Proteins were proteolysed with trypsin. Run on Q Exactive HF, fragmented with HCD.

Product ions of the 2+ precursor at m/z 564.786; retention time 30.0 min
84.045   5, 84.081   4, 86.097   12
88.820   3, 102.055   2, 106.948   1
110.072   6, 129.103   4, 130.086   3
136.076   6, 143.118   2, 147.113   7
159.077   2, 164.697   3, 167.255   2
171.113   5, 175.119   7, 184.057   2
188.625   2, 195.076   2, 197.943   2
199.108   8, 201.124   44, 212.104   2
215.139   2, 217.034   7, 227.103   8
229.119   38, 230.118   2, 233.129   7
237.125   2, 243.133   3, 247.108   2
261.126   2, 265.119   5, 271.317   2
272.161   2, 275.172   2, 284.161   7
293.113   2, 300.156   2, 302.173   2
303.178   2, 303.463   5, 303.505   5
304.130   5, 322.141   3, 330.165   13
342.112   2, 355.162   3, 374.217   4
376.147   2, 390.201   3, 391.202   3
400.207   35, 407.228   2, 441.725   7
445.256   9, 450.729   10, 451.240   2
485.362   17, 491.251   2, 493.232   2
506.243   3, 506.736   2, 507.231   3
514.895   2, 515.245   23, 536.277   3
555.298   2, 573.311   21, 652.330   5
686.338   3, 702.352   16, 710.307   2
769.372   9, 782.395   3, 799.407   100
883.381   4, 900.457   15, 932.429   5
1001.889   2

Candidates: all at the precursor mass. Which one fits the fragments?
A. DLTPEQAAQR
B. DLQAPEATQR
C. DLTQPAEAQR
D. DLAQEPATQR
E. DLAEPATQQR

Best fit: A

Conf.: confident
Assignments: 84.045: immonium E-H2O | 86.097: immonium L/I | 102.055: immonium E | 171.113: internal-TP-CO | 175.119: y1 | 199.108: internal-TP | 201.124: a2 | 215.139: internal-LT | 227.103: internal-PE | 229.119: b2 | 302.173: a3 | 303.178: y2 | 330.165: b3 | 355.162: internal-PEQ | 374.217: y3 | 391.202: y7-H2O++ | 400.207: y7++ | 441.725: y8-H2O++ | 445.256: y4 | 450.729: y8++ | 573.311: y5 | 702.352: y6 | 799.407: y7 | 900.457: y8